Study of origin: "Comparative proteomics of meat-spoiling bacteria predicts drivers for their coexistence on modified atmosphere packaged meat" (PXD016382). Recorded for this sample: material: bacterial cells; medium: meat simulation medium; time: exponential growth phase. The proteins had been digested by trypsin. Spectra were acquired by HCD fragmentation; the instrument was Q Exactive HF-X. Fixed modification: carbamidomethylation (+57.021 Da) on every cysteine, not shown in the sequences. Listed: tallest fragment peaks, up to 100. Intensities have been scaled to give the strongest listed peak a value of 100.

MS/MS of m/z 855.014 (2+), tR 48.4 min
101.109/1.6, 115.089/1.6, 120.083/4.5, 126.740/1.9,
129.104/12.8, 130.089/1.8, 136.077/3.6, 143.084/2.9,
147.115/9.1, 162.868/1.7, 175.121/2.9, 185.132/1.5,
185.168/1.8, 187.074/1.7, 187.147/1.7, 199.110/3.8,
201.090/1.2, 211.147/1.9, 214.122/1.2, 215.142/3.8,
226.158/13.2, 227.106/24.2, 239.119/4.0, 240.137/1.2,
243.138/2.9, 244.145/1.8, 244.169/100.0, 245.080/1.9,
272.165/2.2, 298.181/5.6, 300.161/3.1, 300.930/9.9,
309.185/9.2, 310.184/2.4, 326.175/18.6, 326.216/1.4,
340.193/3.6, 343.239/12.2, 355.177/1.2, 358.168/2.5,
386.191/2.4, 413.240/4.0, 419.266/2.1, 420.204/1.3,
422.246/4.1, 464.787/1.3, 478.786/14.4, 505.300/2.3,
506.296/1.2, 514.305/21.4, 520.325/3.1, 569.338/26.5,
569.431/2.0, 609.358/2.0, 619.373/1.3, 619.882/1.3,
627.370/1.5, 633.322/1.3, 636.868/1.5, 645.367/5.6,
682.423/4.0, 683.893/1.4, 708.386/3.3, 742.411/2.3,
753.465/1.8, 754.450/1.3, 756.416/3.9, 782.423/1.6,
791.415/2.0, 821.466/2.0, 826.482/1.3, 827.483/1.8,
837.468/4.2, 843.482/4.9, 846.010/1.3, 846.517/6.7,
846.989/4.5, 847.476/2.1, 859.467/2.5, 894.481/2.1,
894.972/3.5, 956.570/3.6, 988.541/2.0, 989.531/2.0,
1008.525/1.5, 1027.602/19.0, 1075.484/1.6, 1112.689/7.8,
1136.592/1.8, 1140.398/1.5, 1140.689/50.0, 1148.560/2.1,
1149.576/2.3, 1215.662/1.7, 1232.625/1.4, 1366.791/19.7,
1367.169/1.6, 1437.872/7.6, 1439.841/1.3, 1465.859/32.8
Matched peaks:
  101.109 immonium K
  129.104 y1-H2O
  130.089 y1-NH3
  147.115 y1
  185.132 int. AL
  199.110 int. PE-CO
  211.147 int. LP
  226.158 y2-H2O
  227.106 int. PE
  244.169 y2
  326.175 int. PEV
  326.216 y3-NH3
  340.193 int. LPE
  343.239 y3
  413.240 b8-H2O^2
  422.246 b8^2
  478.786 b9^2
  505.300 b10-H2O^2
  514.305 b10^2
  569.338 y5
  619.373 b12^2
  682.423 y6
  683.893 b13^2
  753.465 y7
  843.482 b8
  846.010 precursor-H2O^2
  956.570 b9
  1027.602 b10
  1112.689 a11
  1140.689 b11
  1366.791 b13
  1437.872 a14
  1465.859 b14
Match: RVLNSTTALALPEVPK (confidence 0.99)
Monoisotopic mass: 1707.9883 Da; Matched intensity: 72%; Backbone bonds with an ion: 8 of 15; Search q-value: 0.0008; Protein match: Dihydrolipoyl dehydrogenase (lpdA, A0A1D2LH46); Residues: 162-177; Protein's organism: Brochothrix thermosphacta; Residues whose order the peaks leave open: R1-A8